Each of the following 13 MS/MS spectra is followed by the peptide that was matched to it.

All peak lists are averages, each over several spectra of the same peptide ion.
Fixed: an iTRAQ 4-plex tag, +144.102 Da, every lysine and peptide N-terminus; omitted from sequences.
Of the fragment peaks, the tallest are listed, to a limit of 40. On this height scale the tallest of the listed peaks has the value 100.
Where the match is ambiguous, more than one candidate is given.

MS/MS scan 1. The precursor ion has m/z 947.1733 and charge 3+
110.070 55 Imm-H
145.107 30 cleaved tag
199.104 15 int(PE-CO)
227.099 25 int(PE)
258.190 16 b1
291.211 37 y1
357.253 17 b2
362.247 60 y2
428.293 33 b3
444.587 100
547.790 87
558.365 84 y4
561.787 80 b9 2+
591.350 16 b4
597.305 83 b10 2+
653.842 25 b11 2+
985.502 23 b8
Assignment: LVAYHEAGHALVGALMPEYDPVAK 90%
Share of listed intensity explained: 76%
Backbone bonds with an ion: 11 of 23

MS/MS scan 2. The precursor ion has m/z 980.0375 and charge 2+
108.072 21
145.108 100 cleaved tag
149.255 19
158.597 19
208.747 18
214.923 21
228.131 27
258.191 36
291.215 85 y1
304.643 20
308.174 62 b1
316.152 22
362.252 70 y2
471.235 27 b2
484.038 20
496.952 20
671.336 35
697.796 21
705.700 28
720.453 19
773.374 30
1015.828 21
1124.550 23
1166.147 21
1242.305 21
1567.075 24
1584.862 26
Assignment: YYAETVSALNEVLAK 90%
Share of listed intensity explained: 40%
Backbone bonds with an ion: 4 of 14
Organism: Arabidopsis thaliana

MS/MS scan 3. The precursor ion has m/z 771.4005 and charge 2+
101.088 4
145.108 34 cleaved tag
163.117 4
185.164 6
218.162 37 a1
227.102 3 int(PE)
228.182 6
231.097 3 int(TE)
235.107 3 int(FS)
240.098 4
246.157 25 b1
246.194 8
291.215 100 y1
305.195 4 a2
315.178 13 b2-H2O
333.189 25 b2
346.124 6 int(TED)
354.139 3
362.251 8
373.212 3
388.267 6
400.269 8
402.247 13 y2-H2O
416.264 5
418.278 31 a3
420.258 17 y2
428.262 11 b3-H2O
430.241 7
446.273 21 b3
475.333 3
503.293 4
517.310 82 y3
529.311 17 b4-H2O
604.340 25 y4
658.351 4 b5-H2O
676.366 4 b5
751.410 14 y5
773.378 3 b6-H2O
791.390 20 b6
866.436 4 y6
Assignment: TSLTEDFSPEK 99%
Share of listed intensity explained: 87%
Backbone bonds with an ion: 9 of 10
Organism: Arabidopsis thaliana

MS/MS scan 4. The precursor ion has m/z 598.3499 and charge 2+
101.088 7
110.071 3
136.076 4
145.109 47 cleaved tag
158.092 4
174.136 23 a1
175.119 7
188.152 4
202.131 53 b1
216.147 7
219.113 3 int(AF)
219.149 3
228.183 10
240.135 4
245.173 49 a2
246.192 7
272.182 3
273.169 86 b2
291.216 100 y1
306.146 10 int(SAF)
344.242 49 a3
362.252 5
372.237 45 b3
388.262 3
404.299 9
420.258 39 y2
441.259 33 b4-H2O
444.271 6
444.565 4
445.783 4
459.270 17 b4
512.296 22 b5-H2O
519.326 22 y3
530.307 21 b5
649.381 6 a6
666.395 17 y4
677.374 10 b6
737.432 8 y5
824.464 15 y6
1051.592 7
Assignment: GAVSAFVEK 99%
Share of listed intensity explained: 87%
Backbone bonds with an ion: 8 of 8
Organism: Arabidopsis thaliana

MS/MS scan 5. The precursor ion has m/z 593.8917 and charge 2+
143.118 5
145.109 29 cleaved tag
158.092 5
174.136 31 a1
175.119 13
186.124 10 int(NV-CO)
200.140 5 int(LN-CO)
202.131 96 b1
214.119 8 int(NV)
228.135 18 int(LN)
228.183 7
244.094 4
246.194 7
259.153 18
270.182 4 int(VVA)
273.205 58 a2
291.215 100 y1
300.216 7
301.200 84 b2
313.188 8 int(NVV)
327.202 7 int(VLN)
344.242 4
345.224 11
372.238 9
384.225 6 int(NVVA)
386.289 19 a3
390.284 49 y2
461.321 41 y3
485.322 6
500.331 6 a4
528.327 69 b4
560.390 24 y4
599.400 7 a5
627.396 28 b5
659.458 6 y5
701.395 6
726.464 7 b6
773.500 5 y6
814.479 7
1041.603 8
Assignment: GVLNVVAVK 99%
Share of listed intensity explained: 86%
Backbone bonds with an ion: 8 of 8
Organism: Arabidopsis thaliana

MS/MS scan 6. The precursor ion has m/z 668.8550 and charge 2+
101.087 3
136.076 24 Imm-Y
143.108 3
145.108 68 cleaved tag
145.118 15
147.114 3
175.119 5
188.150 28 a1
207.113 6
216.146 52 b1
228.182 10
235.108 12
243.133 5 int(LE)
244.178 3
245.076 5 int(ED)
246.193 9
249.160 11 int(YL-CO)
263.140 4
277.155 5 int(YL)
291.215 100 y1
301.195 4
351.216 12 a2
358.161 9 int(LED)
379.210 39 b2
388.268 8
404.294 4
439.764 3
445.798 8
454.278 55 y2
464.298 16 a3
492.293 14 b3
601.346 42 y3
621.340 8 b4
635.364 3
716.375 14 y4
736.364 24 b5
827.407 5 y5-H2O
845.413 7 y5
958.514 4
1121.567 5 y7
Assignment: AYLEDFYK 99%
Share of listed intensity explained: 83%
Backbone bonds with an ion: 7 of 7
Organism: Arabidopsis thaliana

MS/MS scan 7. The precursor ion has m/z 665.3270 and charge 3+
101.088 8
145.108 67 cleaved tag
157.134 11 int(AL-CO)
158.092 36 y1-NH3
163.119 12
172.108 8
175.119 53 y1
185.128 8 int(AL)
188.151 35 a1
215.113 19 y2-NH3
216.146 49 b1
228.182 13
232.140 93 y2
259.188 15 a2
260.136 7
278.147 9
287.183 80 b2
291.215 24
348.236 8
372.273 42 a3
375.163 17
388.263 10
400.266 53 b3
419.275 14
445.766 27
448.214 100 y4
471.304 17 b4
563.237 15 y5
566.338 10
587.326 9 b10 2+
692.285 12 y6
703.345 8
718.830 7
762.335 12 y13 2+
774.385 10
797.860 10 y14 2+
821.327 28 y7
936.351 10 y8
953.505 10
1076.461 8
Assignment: AALASGGNKDEEDSEGR 99%
Share of listed intensity explained: 79%
Backbone bonds with an ion: 11 of 16

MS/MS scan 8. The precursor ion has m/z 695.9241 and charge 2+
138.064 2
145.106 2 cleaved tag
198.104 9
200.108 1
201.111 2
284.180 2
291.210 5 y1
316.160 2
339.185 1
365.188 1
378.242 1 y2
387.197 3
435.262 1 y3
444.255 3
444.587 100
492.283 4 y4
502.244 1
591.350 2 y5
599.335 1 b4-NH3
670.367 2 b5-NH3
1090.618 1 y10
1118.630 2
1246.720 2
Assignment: RPFAAIVGGSK 90%
Share of listed intensity explained: 13%
Backbone bonds with an ion: 6 of 10

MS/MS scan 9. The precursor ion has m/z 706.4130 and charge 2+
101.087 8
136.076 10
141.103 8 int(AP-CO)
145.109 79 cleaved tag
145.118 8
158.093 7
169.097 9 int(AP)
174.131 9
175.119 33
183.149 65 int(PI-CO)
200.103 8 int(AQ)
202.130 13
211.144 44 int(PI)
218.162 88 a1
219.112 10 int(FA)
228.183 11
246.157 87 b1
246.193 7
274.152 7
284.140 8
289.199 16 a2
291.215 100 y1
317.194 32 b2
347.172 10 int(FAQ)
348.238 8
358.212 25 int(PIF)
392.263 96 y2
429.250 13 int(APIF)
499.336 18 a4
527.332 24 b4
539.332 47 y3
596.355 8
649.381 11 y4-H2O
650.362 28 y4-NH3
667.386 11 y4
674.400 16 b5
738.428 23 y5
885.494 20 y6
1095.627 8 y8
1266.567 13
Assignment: TAPIFAQFTK 99%
Share of listed intensity explained: 86%
Backbone bonds with an ion: 8 of 9
Organism: Arabidopsis thaliana

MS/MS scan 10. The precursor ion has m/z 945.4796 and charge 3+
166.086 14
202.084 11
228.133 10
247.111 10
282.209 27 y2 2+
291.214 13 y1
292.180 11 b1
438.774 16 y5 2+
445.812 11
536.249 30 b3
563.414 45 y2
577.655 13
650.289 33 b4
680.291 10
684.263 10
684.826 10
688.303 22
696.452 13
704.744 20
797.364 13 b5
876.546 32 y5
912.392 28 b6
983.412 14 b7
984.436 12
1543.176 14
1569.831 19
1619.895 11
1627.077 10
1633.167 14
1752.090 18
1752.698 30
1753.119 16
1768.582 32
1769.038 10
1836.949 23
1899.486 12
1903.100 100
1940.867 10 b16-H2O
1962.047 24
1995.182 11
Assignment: FEDNFDATSNLNVM[+15.9949]VTPTDKK 90%
Share of listed intensity explained: 35%
Backbone bonds with an ion: 9 of 20
Organism: Arabidopsis thaliana

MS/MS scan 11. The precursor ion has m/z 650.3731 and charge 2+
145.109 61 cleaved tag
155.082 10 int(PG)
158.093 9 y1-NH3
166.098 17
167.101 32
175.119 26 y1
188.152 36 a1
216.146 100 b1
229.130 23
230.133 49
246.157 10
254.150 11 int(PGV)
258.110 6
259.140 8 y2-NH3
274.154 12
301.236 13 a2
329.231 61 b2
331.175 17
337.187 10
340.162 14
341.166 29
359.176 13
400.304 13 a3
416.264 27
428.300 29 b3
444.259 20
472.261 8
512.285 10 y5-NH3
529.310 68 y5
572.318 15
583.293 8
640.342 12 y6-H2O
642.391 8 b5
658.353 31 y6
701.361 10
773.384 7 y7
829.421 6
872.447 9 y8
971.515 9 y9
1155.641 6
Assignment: AIVVDEPGVTR 99%
Share of listed intensity explained: 61%
Backbone bonds with an ion: 7 of 10

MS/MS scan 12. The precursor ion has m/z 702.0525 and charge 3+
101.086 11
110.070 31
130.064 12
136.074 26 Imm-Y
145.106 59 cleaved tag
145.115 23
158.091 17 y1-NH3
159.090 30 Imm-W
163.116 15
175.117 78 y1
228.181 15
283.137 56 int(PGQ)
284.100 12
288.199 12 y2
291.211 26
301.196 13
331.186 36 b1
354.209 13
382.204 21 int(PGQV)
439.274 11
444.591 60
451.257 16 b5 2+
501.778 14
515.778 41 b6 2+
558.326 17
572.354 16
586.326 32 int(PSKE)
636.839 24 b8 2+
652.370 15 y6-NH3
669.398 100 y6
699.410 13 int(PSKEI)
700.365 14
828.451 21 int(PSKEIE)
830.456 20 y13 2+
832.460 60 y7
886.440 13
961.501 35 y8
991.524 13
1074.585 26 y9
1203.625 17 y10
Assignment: WNPSKEIEYPGQVLR 99%
Share of listed intensity explained: 70%
Backbone bonds with an ion: 9 of 14
Organism: Arabidopsis thaliana

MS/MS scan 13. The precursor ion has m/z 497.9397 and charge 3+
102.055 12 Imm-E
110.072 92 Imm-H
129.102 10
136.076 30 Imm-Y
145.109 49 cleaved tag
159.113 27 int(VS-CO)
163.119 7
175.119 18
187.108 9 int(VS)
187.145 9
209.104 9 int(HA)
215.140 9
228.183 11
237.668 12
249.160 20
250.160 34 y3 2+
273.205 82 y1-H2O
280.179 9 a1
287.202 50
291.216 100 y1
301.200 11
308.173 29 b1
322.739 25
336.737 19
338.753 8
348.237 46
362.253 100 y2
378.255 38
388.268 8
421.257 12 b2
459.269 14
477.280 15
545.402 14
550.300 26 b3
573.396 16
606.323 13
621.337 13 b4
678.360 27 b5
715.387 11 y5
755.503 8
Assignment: YIEAGVSEHAK 99%
Share of listed intensity explained: 64%
Backbone bonds with an ion: 9 of 10
Organism: Arabidopsis thaliana

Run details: The biological material was derived from Arabidopsis thaliana. The peptide ions were fragmented by HCD.